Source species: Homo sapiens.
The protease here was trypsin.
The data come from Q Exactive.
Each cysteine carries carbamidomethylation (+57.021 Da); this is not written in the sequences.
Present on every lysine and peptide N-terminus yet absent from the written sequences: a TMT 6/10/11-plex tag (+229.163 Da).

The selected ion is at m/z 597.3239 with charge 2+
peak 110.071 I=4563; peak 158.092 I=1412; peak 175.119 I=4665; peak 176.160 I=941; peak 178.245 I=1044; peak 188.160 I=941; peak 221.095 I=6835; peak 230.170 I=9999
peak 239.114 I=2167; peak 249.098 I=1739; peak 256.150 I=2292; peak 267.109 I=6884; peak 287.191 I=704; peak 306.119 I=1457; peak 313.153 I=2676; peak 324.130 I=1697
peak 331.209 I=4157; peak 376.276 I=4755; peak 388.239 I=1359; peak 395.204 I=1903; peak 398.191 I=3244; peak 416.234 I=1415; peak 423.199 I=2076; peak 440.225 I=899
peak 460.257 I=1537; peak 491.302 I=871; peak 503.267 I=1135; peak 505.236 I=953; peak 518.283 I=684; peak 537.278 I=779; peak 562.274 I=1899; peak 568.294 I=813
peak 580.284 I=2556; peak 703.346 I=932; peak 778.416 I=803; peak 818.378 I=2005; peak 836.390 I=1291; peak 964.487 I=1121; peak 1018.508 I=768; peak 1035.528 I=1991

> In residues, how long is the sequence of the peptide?
A total of 7 residues.

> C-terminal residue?
K (lysine).

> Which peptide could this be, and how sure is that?
GESAEDK
Assignment confidence: near certain

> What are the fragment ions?
230.170 [cleaved tag], 287.191 [b_1], 376.276 [y_1], 388.239 [a_2], 416.234 [b_2], 491.302 [y_2], 503.267 [b_3], 703.346 [b_5], 778.416 [y_5], 818.378 [b_6]

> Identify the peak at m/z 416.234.
m/z 416.234 is b_2: the first 2 residues (GE), charge 1+.